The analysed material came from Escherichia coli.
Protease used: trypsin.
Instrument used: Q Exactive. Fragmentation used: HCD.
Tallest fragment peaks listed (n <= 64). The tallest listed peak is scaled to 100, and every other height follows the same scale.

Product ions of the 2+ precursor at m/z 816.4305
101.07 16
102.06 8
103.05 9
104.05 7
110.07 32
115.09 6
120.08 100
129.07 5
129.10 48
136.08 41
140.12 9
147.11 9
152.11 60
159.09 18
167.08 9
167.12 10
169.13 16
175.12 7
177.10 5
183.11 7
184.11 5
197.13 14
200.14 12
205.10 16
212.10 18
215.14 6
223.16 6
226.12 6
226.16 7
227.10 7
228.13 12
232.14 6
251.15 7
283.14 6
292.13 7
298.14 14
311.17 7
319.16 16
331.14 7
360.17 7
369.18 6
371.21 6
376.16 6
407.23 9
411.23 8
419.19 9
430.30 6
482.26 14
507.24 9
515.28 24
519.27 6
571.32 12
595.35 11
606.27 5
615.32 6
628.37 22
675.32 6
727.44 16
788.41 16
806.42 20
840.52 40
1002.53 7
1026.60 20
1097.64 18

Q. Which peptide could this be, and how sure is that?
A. FGSGWAWLVLK[Crotonyl]GDK - secure, 99%

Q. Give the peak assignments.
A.
y1: 147.11
y3: 319.16
y4: 515.28
y5: 628.37
y6: 727.44
y7: 840.52
y8: 1026.60
y9: 1097.64
b2: 205.10
b3: 292.13
b6: 606.27
y1-H2O: 129.10
b4-H2O: 331.14
a2: 177.10
internal-K[Crotonyl]GD: 369.18
internal-AWL: 371.21
internal-LK[Crotonyl]GD: 482.26
imm(F): 120.08
imm(W): 159.09

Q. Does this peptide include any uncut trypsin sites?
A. No missed sites.

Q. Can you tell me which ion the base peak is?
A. Peak at m/z 120.08, assigned imm(F): the immonium ion of phenylalanine.